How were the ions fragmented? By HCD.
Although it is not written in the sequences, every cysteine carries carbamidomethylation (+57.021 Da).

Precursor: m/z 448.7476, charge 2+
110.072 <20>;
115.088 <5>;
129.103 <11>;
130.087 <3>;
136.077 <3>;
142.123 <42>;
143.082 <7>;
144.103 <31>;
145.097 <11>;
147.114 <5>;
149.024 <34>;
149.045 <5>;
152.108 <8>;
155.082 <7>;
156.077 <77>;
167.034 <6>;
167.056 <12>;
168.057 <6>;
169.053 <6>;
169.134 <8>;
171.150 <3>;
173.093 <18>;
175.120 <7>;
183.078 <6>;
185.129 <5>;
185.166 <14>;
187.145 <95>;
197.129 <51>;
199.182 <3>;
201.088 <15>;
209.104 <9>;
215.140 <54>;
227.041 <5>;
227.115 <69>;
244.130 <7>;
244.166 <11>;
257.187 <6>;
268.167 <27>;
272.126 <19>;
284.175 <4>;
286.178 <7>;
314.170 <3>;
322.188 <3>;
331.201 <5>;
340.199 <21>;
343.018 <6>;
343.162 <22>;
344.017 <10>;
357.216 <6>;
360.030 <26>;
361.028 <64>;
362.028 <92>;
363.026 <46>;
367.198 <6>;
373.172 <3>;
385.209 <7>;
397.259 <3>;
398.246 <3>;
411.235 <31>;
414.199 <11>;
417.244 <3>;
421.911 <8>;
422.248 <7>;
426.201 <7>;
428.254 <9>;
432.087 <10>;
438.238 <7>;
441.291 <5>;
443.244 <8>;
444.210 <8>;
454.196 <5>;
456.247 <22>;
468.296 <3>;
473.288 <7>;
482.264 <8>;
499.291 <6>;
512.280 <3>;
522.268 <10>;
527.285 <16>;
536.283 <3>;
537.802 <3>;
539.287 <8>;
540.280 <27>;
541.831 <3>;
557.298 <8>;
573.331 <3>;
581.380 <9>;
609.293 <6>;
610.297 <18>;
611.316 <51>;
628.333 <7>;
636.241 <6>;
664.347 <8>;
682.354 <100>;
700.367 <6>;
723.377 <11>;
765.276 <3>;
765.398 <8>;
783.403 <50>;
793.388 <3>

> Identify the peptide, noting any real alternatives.
ITAAQ[Deamidated]ALAH
Confidence: 0.99

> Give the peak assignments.
y1: 156.077
y2: 227.115
y3: 340.199
y4: 411.235
y5: 540.280
y6: 611.316
y7: 682.354
y8: 783.403
b2: 215.140
b3: 286.178
b4: 357.216
b6: 557.298
y2-H2O: 209.104
y3-H2O: 322.188
y8-H2O: 765.398
b2-H2O: 197.129
b3-H2O: 268.167
b6-H2O: 539.287
a2: 187.145
internal AA-CO: 115.088
internal AA: 143.082
internal TA-CO: 145.097
internal TA-H2O: 155.082
internal TA: 173.093
internal AL: 185.129
internal AQ[Deamidated]: 201.088
internal TAA: 244.130
internal AAQ[Deamidated]: 272.126
internal Q[Deamidated]AL: 314.170
internal AAQ[Deamidated]A: 343.162
internal TAAQ[Deamidated]: 373.172
internal AQ[Deamidated]AL: 385.209
imm. H: 110.072

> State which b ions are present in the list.
b2, b3, b4 and b6.

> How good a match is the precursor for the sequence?
The theoretical m/z is 448.7454, which gives an error of +4.8 ppm.